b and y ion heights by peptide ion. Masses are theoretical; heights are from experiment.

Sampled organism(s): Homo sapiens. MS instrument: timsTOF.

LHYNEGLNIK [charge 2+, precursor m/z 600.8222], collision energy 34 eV
260.20:277 (y2), 374.24:527 (y3)
528.26:84 (b4), 657.30:197 (b5)
714.32:206 (b6), 827.40:306 (b7)
941.45:84 (b8), 1054.53:348 (b9)
1087.55:999 (y9)

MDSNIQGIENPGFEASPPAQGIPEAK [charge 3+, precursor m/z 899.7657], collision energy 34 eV
444.25:693 (y4), 448.15:518 (b4)
504.28:999 (y10++), 547.80:809 (y11++)
561.23:379 (b5), 583.31:401 (y12++)
614.35:532 (y6), 647.84:948 (y13++)
689.29:715 (b6), 746.31:248 (b7)
855.43:955 (y17++), 859.40:452 (b8)
910.50:299 (y9), 919.95:460 (y18++)
988.44:394 (b9), 1005.00:518 (y20++)
1007.55:532 (y10), 1069.03:423 (y21++)
1094.58:605 (y11), 1102.48:489 (b10)
1125.57:284 (y22++), 1294.66:503 (y13)
1690.74:438 (b16)

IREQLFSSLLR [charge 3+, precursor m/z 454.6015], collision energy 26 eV
288.20:670 (y2), 399.24:227 (b3)
401.29:534 (y3), 437.74:670 (b7++)
488.32:352 (y4), 527.29:687 (b4)
575.35:999 (y5), 624.86:449 (y10++)
640.38:755 (b5), 722.42:318 (y6)
787.45:272 (b6), 835.50:233 (y7)
874.48:568 (b7)

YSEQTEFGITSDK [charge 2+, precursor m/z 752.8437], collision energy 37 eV
251.10:296 (b2), 262.14:216 (y2)
349.17:216 (y3), 380.15:209 (b3)
450.22:703 (y4), 508.20:196 (b4)
563.30:221 (y5), 609.25:75 (b5)
620.33:574 (y6), 738.29:90 (b6)
767.39:999 (y7), 885.36:108 (b7)
896.44:144 (y8), 942.38:139 (b8)
997.48:355 (y9), 1055.47:190 (b9)
1125.54:160 (y10), 1254.58:227 (y11)
1341.62:77 (y12)

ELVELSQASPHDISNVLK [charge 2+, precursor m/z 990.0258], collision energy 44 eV
243.13:999 (b2), 260.20:258 (y2)
342.20:574 (b3), 560.34:310 (y5)
584.33:350 (b5), 671.36:281 (b6)
673.42:442 (y6), 799.42:454 (b7)
870.46:144 (b8), 925.51:545 (y8)
957.49:758 (b9), 1022.56:299 (y9)
1109.59:413 (y10), 1180.63:166 (y11)
1508.81:253 (y14), 1637.85:281 (y15)

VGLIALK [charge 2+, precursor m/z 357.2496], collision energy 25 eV
260.20:176 (y2), 270.18:115 (b3)
331.23:529 (y3), 383.27:231 (b4)
444.32:241 (y4), 557.40:169 (y5)
567.39:165 (b6), 614.42:999 (y6)

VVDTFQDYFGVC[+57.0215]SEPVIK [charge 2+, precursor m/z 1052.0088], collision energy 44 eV
415.22:379 (b4), 456.32:999 (y4)
562.29:563 (b5), 585.36:343 (y5)
672.39:176 (y6), 690.35:590 (b6)
805.37:383 (b7), 832.42:792 (y7)
931.49:348 (y8), 968.44:286 (b8)
988.51:295 (y9), 1115.50:189 (b9)
1135.58:321 (y10), 1172.53:264 (b10)
1271.59:167 (b11), 1298.64:106 (y11)
1413.67:176 (y12), 1541.73:176 (y13)
1647.70:163 (b14)

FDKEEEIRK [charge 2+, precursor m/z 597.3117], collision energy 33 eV
303.21:317 (y2), 391.20:276 (b3)
416.30:249 (y3), 520.24:246 (b4)
545.34:356 (y4), 649.28:219 (b5)
674.38:190 (y5), 778.33:160 (b6)
803.43:999 (y6), 891.41:187 (b7)
931.52:154 (y7), 1046.55:243 (y8)
1047.51:122 (b8)

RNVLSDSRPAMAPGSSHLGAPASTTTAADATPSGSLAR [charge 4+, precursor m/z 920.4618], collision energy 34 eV
344.19:390 (y7++), 430.24:253 (y9++)
464.75:999 (b8++), 503.29:706 (y5)
523.27:792 (y11++), 685.36:419 (b6)
687.38:396 (y7), 788.43:413 (y8)
938.98:454 (b18++), 974.49:230 (y10)
1045.53:270 (y11), 1116.56:178 (y12)
1217.61:385 (y13), 1318.66:419 (y14)